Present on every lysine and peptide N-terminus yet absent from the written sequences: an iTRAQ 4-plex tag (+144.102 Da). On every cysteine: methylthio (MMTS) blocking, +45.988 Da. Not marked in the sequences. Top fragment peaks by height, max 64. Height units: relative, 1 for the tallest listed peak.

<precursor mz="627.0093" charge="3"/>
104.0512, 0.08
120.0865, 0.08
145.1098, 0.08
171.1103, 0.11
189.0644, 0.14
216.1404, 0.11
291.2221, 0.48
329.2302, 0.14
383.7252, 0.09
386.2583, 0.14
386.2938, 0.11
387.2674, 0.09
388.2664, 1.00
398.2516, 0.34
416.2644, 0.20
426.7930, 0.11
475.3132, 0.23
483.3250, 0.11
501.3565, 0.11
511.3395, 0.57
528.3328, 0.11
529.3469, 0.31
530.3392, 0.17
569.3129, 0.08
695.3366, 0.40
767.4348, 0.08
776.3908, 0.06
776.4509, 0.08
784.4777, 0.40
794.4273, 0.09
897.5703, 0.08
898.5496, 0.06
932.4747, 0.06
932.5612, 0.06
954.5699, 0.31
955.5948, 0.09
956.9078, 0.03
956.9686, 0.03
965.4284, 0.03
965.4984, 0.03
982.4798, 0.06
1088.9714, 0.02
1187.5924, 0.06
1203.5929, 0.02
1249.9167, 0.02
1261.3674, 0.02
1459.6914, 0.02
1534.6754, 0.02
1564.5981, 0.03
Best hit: ALSLPTGIGMVCASPK (confidence 0.99)
Intensity explained: 60%
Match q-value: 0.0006
Observed mass: 1878.006 Da
Explained peaks: 388.2664 y2, 695.3366 y5, 982.4798 y8, 329.2302 b2, 416.2644 b3, 529.3469 b4, 784.4777 b7, 897.5703 b8, 954.5699 b9, 528.3328 y4-H2O, 776.3908 y6-H2O, 965.4284 y8-NH3, 398.2516 b3-H2O, 511.3395 b4-H2O, 501.3565 a4, 104.0512 immonium M, 145.1098 cleaved tag

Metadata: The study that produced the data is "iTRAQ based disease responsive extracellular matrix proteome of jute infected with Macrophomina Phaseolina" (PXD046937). Species: Corchorus olitorius. The peptides come from proteins digested with trypsin. Analysis was carried out on TripleTOF 6600.